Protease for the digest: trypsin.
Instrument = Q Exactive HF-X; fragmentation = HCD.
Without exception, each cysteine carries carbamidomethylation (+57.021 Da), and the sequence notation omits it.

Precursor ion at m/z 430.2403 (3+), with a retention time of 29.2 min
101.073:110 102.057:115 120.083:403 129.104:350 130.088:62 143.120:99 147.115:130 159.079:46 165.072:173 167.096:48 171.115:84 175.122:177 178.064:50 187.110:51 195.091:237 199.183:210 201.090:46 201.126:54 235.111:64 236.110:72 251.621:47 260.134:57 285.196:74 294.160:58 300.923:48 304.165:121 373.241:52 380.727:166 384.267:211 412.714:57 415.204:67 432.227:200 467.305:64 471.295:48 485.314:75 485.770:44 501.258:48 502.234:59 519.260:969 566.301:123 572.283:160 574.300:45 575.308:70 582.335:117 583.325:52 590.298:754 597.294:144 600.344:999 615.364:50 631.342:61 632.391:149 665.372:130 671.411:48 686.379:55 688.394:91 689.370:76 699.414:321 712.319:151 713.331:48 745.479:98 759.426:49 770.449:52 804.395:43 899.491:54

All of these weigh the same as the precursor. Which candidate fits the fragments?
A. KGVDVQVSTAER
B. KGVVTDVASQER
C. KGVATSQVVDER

Answer: B, KGVVTDVASQER. The counts of b and y ions that match are 3 for A, 14 for B and 3 for C.

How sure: 99%
Annotated peaks: 600.344 [b6+]; 519.260 [y4+]; 590.298 [y5+]; 699.414 [b7+]; 384.267 [b4+]; 432.227 [y3+]; 175.122 [y1+]; 572.283 [y5-H2O+]; 304.165 [y2+]; 582.335 [b6-H2O+]; 102.057 [immonium E]; 101.073 [immonium Q]; 143.120 [internal VA-CO]; 171.115 [internal VA]; 689.370 [y6+]; 485.314 [b5+]; 285.196 [b3+]; 415.204 [y3-NH3+]; 467.305 [b5-H2O+]; 502.234 [y4-NH3+]; 260.134 [y4++]; 201.126 [internal VT]; 770.449 [b8+]; 251.621 [y4-NH3++]; 159.079 [internal AS]; 804.395 [y7+]